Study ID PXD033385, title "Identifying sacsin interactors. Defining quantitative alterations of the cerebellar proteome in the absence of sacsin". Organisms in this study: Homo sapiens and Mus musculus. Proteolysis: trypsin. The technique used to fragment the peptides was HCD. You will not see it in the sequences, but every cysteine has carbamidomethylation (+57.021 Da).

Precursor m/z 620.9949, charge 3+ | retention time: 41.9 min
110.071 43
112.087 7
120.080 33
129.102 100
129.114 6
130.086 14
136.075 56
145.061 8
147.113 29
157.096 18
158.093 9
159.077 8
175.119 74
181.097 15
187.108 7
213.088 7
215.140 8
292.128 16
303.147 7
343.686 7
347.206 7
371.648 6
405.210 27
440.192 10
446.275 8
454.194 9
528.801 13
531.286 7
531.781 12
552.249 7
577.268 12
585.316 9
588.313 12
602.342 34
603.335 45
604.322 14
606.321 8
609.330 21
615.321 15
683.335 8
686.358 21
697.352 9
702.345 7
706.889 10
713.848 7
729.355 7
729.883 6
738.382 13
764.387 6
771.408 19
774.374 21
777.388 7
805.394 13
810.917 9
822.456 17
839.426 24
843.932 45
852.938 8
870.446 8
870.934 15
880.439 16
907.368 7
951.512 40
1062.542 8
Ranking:
#1 YREQVETLRPWIDR | 99%
PTMs: none
Molecular formula: C83H129N25O24
Calculated monoisotopic mass: 1859.9642 Da
Mass error: -0.7 ppm
Share of listed intensity explained: 31%
Bonds covered: 7 of 13
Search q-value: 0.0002
Protein: Dystonin (Dst, Q91ZU6)
Taxon: Mus musculus
Ion assignments: imm. R-NH3 (112.087), imm. R (129.114), imm. Y (136.075), y1-NH3 (158.093), y1 (175.119), b2-NH3 (303.147), y5(2+) (343.686), y8(2+) (528.801), b4 (577.268), b9(2+) (588.313), precursor-NH3(3+) (615.321), y5 (686.358), y11(2+) (706.889), b11(2+) (729.883), y12(2+) (771.408), a6 (777.388), b6 (805.394), b13(2+) (843.932)